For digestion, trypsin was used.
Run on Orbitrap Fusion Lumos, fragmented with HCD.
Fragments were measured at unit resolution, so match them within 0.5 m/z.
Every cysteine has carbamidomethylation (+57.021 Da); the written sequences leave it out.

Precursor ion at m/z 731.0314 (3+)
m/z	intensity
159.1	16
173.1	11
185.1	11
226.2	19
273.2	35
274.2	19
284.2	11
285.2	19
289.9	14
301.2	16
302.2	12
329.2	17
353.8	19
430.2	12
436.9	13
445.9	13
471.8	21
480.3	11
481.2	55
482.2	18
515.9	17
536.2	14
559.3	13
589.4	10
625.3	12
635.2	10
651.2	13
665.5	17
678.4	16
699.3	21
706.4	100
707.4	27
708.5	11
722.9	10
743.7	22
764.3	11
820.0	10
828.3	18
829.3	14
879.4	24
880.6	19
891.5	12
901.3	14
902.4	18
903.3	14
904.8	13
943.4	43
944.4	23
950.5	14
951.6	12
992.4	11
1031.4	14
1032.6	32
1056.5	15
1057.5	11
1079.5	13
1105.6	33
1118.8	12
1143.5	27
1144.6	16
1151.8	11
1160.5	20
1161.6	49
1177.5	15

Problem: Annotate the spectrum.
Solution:
| m/z | ion |
|---|---|
| 536.2 | y4 |
| 699.3 | y5 |
| 828.3 | y6 |
| 943.4 | y7 |
| 1056.5 | y8 |
| 1143.5 | y9 |
| 651.2 | y11(2+) |
| 285.2 | b2 |
| 481.2 | b4 |
| 289.9 | b5(2+) |
| 706.4 | b6 |
| 353.8 | b6(2+) |
| 445.9 | b8(2+) |
| 625.3 | b12(2+) |
| 879.4 | b16(2+) |
| 480.3 | b9-H2O(2+) |
| 515.9 | b10-H2O(2+) |
| 559.3 | b11-H2O(2+) |
| 678.4 | a6 |
| 482.2 | b4 iso1 |
| 707.4 | b6 iso1 |
| 944.4 | y7 iso1 |
| 1057.5 | y8 iso1 |
| 1144.6 | y9 iso1 |

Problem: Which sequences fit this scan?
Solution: QRPVPQPSSASLDEYTLM[+15.9949]R
Certainty: 0.99

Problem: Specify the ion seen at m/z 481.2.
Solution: The peak at m/z 481.2 is the ion b4, which here means the first 4 residues (QRPV), charge 1+.

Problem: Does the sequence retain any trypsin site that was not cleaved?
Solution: There are none.

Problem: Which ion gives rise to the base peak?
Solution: At m/z 706.4: b6, corresponding to the first 6 residues (QRPVPQ), charge 1+.

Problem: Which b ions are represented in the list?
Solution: b2, b4, b5, b6, b8, b12 and b16.